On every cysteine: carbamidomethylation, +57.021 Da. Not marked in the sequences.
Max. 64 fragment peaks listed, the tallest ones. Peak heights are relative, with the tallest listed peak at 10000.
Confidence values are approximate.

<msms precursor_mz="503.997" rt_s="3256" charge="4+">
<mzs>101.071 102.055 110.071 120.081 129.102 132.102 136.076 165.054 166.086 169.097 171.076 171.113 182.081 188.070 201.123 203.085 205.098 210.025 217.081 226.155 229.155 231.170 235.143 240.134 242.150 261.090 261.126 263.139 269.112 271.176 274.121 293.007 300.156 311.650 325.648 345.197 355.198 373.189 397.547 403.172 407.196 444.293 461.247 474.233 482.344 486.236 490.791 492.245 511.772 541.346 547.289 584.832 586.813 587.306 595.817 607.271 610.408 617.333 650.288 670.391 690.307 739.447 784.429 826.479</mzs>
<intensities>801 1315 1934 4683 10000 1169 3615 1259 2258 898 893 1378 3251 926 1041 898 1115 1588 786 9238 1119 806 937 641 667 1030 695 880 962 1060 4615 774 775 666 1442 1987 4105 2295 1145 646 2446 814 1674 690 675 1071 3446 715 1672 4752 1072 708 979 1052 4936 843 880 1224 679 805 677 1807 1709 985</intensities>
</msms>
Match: N[+0.9840]TKFESDPATHNEPGVRL, probability 0.98
Modifications: deamidation on N1
Molecular formula: C86H133N25O31
Matched intensity: 31%
Protein match: Septin-11 (SEPTIN11, Q9NVA2)
Organism: Homo sapiens
Observed mass: 2011.959 Da
Residues the ladder does not order: N1-T2, K3-F4, E5-D7, G15-R17
Peak annotations:
Imm-E	102.055
Imm-H	110.071
Imm-F	120.081
y1	132.102
b2	217.081
y5++	271.176
y11+++	397.547
b7-H2O++	403.172
y4	444.293
y8++	461.247
b4-H2O	474.233
b4	492.245
y9++	511.772
y5	541.346
y10++	547.289
y11-H2O++	586.813
y11-NH3++	587.306
y11++	595.817
internal-PATHNE	650.288
y6	670.391
b6-H2O	690.307
y7	784.429

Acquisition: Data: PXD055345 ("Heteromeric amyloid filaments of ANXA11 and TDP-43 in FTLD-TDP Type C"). The sample was obtained from Homo sapiens. Recorded for this sample: material: prefrontal cortex, sarkosyl-insoluble filament extract; clinical group: FTLD-TDP type C; extract: sarkosyl-insoluble, chymotrypsin digest; fraction: 2. enzyme=chymotrypsin. How were the spectra acquired? On Q Exactive Plus, using HCD.